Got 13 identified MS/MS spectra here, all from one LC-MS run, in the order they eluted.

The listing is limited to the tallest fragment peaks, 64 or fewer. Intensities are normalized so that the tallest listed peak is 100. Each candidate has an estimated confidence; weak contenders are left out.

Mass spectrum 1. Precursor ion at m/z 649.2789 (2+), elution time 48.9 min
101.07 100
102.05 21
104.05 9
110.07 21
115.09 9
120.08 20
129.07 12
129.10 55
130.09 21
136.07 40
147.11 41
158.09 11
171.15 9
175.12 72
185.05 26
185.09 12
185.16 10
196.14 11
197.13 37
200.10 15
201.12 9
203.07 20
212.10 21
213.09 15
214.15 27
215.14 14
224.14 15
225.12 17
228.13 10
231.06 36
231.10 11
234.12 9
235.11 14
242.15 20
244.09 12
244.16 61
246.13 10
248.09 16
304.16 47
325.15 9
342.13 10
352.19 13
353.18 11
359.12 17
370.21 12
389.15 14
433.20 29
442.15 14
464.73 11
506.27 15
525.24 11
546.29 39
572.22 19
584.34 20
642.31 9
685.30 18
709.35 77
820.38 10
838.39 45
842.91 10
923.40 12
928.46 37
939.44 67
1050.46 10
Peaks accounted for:
  175.12 y1+
  304.16 y2+
  433.20 y3+
  546.29 y4+
  709.35 y5+
  838.39 y6+
  939.44 y7+
  231.06 b2+
  359.12 b3+
  158.09 y1-NH3+
  820.38 y6-H2O+
  1050.46 y8-NH3+
  525.24 y8-H2O++
  442.15 b4-H2O+
  203.07 a2+
  101.07 Q immonium
  102.05 E immonium
  136.07 Y immonium
Sequence: DDQTEYLEER
Probability: 99%
Elemental formula: C53H80N14O24
Cleavages seen: 8 of 9
Neutral mass: 1296.543 Da
Stretches of unproven order: none

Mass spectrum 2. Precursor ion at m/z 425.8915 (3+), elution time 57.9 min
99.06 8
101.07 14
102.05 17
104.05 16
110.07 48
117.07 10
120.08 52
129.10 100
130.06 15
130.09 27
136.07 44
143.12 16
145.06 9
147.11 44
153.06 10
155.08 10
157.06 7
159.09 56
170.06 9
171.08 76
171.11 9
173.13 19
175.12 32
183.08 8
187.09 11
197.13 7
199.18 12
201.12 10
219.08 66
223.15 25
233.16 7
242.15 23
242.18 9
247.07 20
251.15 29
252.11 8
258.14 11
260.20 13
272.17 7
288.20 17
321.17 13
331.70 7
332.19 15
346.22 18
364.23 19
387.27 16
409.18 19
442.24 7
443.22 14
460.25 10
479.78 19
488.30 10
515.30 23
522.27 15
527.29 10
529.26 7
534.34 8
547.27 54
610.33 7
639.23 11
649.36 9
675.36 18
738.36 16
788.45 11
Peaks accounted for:
  147.11 y1+
  321.17 y3+
  547.27 y5+
  675.36 y6+
  788.45 y7+
  479.78 y9++
  515.30 y10++
  247.07 b2+
  129.10 y1-H2O+
  130.09 y1-NH3+
  529.26 y5-H2O+
  219.08 a2+
  242.15 int(AGL)
  102.05 E immonium
  104.05 M immonium
Sequence: DMAGLLKPESSK
Probability: 99%
Elemental formula: C54H94N14O19S
Cleavages seen: 7 of 11
Neutral mass: 1274.653 Da
Stretches of unproven order: D1-M2, G4-L5, P8-E9

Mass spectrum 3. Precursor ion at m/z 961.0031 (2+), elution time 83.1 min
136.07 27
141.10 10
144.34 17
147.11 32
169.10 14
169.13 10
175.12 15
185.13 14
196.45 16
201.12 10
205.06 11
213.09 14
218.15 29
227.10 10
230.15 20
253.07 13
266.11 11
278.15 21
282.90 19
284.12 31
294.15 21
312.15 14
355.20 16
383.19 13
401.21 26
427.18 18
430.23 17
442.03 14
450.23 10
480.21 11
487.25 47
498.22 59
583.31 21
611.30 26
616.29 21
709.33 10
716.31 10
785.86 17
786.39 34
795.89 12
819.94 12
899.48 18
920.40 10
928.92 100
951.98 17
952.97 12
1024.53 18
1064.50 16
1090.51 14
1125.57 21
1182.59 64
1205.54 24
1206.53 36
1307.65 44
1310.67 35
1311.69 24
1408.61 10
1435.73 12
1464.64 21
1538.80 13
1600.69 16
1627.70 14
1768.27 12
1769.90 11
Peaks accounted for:
  147.11 y1+
  218.15 y2+
  430.23 y4+
  487.25 y5+
  616.29 y6+
  786.39 y8+
  899.48 y9+
  1125.57 y11+
  1182.59 y12+
  1310.67 y13+
  1538.80 y15+
  169.10 b2+
  284.12 b3+
  383.19 b4+
  498.22 b5+
  611.30 b6+
  201.12 y2-NH3+
  266.11 b3-H2O+
  480.21 b5-H2O+
  141.10 a2+
  355.20 a4+
  583.31 a6+
  951.98 precursor-H2O++
  312.15 int(PDV)
  427.18 int(PDVD)
Sequence: APDVDIKGPEIGIEGPDAK
Probability: 99%
Elemental formula: C84H137N21O30
Cleavages seen: 14 of 18
Neutral mass: 1919.992 Da
Stretches of unproven order: A1-P2, P9-E10, G12-I13, P16-D17
Probable second peptide in the scan: LAEQAERYEDMAGYM(ox)K, 2+, precursor 960.92. Ions: b2+ 185.13, y2+ 294.15, y6+ 716.31, b9+ 1090.51, b10+ 1205.54, b13+ 1464.64, b14+ 1627.70

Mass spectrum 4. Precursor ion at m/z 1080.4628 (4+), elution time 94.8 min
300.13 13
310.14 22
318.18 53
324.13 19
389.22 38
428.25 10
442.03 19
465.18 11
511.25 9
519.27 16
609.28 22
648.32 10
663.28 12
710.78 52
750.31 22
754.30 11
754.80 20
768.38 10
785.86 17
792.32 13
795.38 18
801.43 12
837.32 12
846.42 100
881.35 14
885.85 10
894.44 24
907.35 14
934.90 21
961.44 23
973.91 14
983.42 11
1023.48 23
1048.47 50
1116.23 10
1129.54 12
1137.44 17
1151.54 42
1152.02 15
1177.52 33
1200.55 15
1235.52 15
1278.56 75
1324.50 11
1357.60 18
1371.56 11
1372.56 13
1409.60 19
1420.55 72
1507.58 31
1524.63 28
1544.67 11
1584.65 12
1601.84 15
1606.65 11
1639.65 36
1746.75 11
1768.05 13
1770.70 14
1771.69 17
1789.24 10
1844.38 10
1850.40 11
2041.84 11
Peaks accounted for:
  663.28 y5+
  792.32 y6+
  907.35 y7+
  1137.44 y9+
  1420.55 y12+
  710.78 y12++
  1507.58 y13+
  754.30 y13++
  1606.65 y14+
  1371.56 y25++
  1584.65 y29++
  324.13 b3+
  609.28 b5+
  795.38 b7+
  894.44 b8+
  1023.48 b9+
  1151.54 b10+
  961.44 b18++
  511.25 int(PEGQV)
Sequence: AHDWVSVVEQPETVGGETHDQPEGQVSPGETEDEEEEEK
Probability: 90%
Elemental formula: C180H268N48O76
Cleavages seen: 15 of 38
Neutral mass: 4317.822 Da
Stretches of unproven order: A1-D3, W4-V5, S6-V7, P11-V14, G15-T18, H19-Q25, P28-E30, T31-E32, E35-K39

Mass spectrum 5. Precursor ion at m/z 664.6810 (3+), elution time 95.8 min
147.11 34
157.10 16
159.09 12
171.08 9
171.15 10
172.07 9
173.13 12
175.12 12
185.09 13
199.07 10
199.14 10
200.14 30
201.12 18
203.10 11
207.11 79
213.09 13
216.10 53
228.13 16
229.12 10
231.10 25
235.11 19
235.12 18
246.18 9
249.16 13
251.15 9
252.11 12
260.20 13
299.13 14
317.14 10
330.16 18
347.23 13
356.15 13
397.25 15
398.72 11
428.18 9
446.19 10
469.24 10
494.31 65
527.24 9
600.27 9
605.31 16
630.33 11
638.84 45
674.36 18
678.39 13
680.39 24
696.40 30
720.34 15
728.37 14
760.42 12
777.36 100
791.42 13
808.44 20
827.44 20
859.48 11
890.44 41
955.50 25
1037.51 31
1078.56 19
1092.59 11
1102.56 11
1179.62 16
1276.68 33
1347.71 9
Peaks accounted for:
  147.11 y1+
  246.18 y2+
  347.23 y3+
  605.31 y5+
  720.34 y6+
  777.36 y7+
  890.44 y8+
  1037.51 y9+
  228.13 b2+
  696.40 b7+
  827.44 b8+
  955.50 b9+
  1102.56 b10+
  678.39 b7-H2O+
  200.14 a2+
  330.16 int(ETV)
Sequence: NLKPVGSMQFLGDEETVK
Probability: 90%
Elemental formula: C87H142N22O29S
Cleavages seen: 11 of 17
Neutral mass: 1991.021 Da
Stretches of unproven order: N1-L2, K3-S7

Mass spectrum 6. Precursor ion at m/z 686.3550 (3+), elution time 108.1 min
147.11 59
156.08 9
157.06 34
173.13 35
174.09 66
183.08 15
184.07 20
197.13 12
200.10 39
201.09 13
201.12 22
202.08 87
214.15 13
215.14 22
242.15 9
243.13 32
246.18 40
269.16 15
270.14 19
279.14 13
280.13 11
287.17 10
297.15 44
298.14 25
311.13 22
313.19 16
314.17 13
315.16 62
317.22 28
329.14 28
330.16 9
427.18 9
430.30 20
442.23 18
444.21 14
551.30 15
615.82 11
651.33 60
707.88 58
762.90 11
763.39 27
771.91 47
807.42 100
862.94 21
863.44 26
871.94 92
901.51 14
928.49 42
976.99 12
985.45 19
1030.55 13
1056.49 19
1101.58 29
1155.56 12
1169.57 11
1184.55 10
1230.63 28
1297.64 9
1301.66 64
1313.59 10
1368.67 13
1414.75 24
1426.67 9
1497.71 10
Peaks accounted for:
  147.11 y1+
  246.18 y2+
  317.22 y3+
  430.30 y4+
  901.51 y8+
  1030.55 y9+
  1101.58 y10+
  551.30 y10++
  1230.63 y11+
  615.82 y11++
  1301.66 y12+
  651.33 y12++
  1414.75 y13+
  707.88 y13++
  771.91 y14++
  807.42 y15++
  871.94 y16++
  928.49 y17++
  202.08 b2+
  315.16 b3+
  444.21 b4+
  762.90 y14-H2O++
  763.39 y14-NH3++
  862.94 y16-H2O++
  863.44 y16-NH3++
  184.07 b2-H2O+
  297.15 b3-H2O+
  298.14 b3-NH3+
  427.18 b4-NH3+
  174.09 a2+
  287.17 a3+
  173.13 int(SL-CO)
  183.08 int(EA-H2O)
  200.10 int(AQ)
  201.09 int(EA)
  201.12 int(SL)
  214.15 int(QI-CO)
  215.14 int(LE-CO)
  242.15 int(QI)
  243.13 int(LE)
  311.13 int(EAQ-H2O)
  313.19 int(AQI)
  314.17 int(LEA)
  329.14 int(EAQ)
  330.16 int(SLE)
  442.23 int(LEAQ)
Sequence: NSLEAQIAEAEERGEIAVK
Probability: 99%
Elemental formula: C86H145N25O33
Cleavages seen: 14 of 18
Neutral mass: 2056.043 Da
Stretches of unproven order: N1-S2, E12-E15

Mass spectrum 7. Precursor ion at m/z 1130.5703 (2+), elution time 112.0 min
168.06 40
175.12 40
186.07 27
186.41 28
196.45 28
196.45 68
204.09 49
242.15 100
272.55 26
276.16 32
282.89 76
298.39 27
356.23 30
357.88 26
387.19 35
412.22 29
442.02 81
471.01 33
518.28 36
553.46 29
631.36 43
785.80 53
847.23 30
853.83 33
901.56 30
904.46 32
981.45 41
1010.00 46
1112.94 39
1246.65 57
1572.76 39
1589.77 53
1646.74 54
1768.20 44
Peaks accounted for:
  276.16 y2+
  518.28 y4+
  631.36 y5+
  904.46 y8+
  1246.65 y11+
  1589.77 y14+
  1010.00 y18++
  242.15 b2+
  387.19 y3-H2O+
  1572.76 y14-NH3+
Sequence: LQIGC(cam)VVEDDKVGTDILEEK
Probability: 90%
Elemental formula: C96H162N24O36S
Cleavages seen: 7 of 19
Neutral mass: 2259.126 Da
Stretches of unproven order: L1-Q2, I3-V6, V7-D9, D10-V12, G13-D15, L17-E18, E19-K20

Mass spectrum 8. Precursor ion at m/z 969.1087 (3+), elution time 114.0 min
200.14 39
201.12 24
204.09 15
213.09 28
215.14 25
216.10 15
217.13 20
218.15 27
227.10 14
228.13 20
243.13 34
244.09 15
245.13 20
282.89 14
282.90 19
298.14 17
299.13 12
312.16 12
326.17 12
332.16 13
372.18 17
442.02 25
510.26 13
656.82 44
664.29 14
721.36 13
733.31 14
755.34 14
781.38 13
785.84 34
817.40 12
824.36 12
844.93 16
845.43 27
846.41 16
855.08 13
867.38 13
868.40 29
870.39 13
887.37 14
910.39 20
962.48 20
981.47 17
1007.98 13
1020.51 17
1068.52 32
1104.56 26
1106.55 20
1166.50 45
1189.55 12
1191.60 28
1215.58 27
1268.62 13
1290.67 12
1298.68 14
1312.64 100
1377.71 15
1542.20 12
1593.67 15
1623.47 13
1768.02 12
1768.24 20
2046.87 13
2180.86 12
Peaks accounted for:
  218.15 y2+
  510.26 y4+
  868.40 y7+
  1068.52 y9+
  1215.58 y10+
  1312.64 y11+
  656.82 y11++
  243.13 b2+
  372.18 b3+
  1166.50 b10+
  733.31 b13++
  1593.67 b14+
  200.14 y2-H2O+
  201.12 y2-NH3+
  910.39 b16-H2O++
  215.14 a2+
  332.16 int(PFS)
Sequence: LEEMGFKDTDPDSQPFSLQETYEAK
Probability: 90%
Elemental formula: C127H189N29O47S
Cleavages seen: 10 of 24
Neutral mass: 2904.304 Da
Stretches of unproven order: L1-E2, M4-D10, P11-S13, S17-L18, Q19-T21, Y22-E23, A24-K25

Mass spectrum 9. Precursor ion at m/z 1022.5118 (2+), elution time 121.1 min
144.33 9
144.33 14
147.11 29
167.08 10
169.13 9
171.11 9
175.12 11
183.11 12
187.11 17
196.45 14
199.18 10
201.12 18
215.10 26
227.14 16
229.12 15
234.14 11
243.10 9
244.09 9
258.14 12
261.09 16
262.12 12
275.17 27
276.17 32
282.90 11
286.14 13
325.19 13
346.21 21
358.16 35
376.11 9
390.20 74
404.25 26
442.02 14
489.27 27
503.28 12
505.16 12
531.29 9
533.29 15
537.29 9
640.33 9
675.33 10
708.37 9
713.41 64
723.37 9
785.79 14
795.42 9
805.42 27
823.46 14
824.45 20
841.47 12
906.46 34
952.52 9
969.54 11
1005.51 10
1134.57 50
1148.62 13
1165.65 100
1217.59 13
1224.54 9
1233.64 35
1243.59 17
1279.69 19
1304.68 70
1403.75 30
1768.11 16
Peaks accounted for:
  147.11 y1+
  390.20 y3+
  503.28 y4+
  713.41 y6+
  841.47 y7+
  969.54 y8+
  1165.65 y10+
  1279.69 y11+
  229.12 b2+
  358.16 b3+
  258.14 y2-H2O+
  823.46 y7-H2O+
  824.45 y7-NH3+
  952.52 y8-NH3+
  1148.62 y10-NH3+
  201.12 a2+
  325.19 int(PVQ)
  376.11 int(DEM)
  505.16 int(DEME)
Sequence: LDEMEFNPVQQPLLNEK
Probability: 90%
Elemental formula: C90H142N22O30S
Cleavages seen: 10 of 16
Neutral mass: 2043.009 Da
Stretches of unproven order: L1-D2, M4-F6, P8-V9, P12-L13, N15-E16

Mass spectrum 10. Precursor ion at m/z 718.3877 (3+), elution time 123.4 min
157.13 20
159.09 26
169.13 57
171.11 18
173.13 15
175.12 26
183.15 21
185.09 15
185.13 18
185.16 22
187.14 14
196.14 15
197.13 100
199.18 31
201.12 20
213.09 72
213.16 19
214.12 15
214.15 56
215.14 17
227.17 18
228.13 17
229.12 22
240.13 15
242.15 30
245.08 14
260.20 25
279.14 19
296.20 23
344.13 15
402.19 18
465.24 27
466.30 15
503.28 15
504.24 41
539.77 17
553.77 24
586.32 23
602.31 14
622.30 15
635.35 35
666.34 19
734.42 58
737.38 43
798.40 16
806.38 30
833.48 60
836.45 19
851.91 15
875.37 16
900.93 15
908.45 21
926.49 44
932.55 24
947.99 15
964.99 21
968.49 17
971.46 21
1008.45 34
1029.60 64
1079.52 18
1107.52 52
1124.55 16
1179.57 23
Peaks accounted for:
  465.24 y4+
  635.35 y6+
  734.42 y7+
  833.48 y8+
  932.55 y9+
  1029.60 y10+
  242.15 b2+
  1124.55 b10+
  947.99 y18-NH3++
  402.19 b7-H2O++
  1008.45 b9-NH3+
  504.24 b9-H2O++
  1107.52 b10-NH3+
  553.77 b10-H2O++
  836.45 b16-NH3++
  214.15 a2+
  296.20 int(VPV)
  466.30 int(PVVVA)
Sequence: QIENAQHFGVPVVVAVNGFK
Probability: 90%
Elemental formula: C99H153N27O27
Cleavages seen: 7 of 19
Neutral mass: 2152.141 Da
Stretches of unproven order: Q1-I2, E3-V10, A15-V16, N17-K20

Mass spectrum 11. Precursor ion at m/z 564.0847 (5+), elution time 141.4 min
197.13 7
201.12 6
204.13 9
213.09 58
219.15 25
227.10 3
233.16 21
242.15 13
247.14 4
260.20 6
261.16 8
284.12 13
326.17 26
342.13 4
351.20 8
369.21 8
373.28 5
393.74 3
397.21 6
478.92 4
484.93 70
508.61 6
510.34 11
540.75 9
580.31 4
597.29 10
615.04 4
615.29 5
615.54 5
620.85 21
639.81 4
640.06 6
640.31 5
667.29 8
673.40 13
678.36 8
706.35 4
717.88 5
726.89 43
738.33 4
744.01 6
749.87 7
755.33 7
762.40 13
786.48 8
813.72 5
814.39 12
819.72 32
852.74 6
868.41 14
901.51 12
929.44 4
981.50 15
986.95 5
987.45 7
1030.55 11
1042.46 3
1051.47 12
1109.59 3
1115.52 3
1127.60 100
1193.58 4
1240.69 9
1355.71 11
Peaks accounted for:
  204.13 y2+
  351.20 y3+
  580.31 y5+
  706.35 y11++
  749.87 y12++
  814.39 y13++
  929.44 y15++
  986.95 y16++
  1051.47 y17++
  1115.52 y18++
  744.01 y18+++
  819.72 y21+++
  852.74 y22+++
  261.16 b2+
  987.45 y8-H2O+
  1042.46 y17-H2O++
  233.16 a2+
Sequence: IFVGGIKEDTEESHLRDYFTQFGK
Probability: 99%
Elemental formula: C128H190N32O40
Cleavages seen: 12 of 23
Neutral mass: 2815.387 Da
Stretches of unproven order: I1-F2, G4-I6, T10-E11, H14-F19, T20-Q21, G23-K24

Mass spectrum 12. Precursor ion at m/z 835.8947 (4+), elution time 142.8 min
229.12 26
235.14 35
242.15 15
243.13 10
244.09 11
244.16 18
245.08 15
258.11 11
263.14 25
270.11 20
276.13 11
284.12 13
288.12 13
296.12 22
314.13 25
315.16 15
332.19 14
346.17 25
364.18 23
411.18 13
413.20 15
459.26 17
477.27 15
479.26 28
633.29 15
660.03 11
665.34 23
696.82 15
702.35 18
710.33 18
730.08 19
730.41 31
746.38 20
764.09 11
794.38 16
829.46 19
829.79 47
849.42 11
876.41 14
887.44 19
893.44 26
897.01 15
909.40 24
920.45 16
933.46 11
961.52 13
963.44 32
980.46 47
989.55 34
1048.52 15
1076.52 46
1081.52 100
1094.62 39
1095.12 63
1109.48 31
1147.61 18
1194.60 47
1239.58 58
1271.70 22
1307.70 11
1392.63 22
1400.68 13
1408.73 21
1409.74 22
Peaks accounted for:
  332.19 y3+
  479.26 y4+
  665.34 y5+
  794.38 y6+
  909.40 y7+
  1109.48 y9+
  1392.63 y12+
  696.82 y12++
  963.44 b8+
  1076.52 b9+
  1239.58 b10+
  315.16 y3-NH3+
  314.13 b3-NH3+
  1048.52 a9+
  284.12 int(GPE)
  411.18 int(PEPS)
  413.20 int(EPSV)
Sequence: KSDLFQEDLYPDTIGPEPSVEADEWFQGK
Probability: 90%
Elemental formula: C151H218N34O52
Cleavages seen: 10 of 28
Neutral mass: 3339.550 Da
Stretches of unproven order: K1-D8, P11-E17, P18-V20, E21-A22, Q27-K29

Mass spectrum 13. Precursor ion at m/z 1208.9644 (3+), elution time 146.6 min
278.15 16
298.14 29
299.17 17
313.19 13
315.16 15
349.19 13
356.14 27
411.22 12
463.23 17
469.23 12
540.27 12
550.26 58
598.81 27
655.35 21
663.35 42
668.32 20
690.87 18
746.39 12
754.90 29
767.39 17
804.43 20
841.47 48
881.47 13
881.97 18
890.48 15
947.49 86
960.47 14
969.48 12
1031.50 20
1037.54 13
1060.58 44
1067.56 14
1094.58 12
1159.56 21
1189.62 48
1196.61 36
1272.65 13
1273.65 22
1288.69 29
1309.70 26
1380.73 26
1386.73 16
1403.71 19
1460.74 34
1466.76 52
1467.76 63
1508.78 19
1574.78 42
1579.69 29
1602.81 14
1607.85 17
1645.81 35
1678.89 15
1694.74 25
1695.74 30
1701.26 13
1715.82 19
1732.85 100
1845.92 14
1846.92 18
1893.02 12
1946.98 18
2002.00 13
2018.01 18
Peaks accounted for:
  278.15 y2+
  349.19 y3+
  463.23 y4+
  550.26 y5+
  663.35 y6+
  890.48 y8+
  947.49 y9+
  1060.58 y10+
  1189.62 y11+
  1288.69 y12+
  1403.71 y13+
  1460.74 y14+
  1574.78 y15+
  1645.81 y16+
  1732.85 y17+
  1845.92 y18+
  1946.98 y19+
  2018.01 y20+
  315.16 b3+
  841.47 b8+
  1067.56 b10+
  1196.61 b11+
  598.81 b11++
  1309.70 b12+
  655.35 b12++
  1380.73 b13+
  690.87 b13++
  1508.78 b14+
  754.90 b14++
  1607.85 b15+
  804.43 b15++
  1678.89 b16+
  1893.02 b18+
  1715.82 y17-NH3+
  298.14 b3-NH3+
  881.47 b17-H2O++
  881.97 b17-NH3++
  299.17 int(AQV)
  313.19 int(SKP)
  356.14 int(PEE)
  469.23 int(PEEI)
  540.27 int(PEEIA)
  668.32 int(PEEIAQ)
  1846.92 y18+ iso1
Sequence: NLSKPVTTPEEIAQVATISANGDVEIGNIISNAMK
Probability: 99%
Elemental formula: C155H262N42O55S
Cleavages seen: 25 of 34
Neutral mass: 3623.871 Da
Stretches of unproven order: N1-S3, K4-T8, P9-E10, N28-I29, M34-K35

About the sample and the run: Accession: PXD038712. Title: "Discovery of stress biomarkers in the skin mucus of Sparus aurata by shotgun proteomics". Species: Sparus aurata. The sample: material: skin mucus; treatment: hypoxia. The sample was digested using trypsin. What were the spectra measured on? Q Exactive.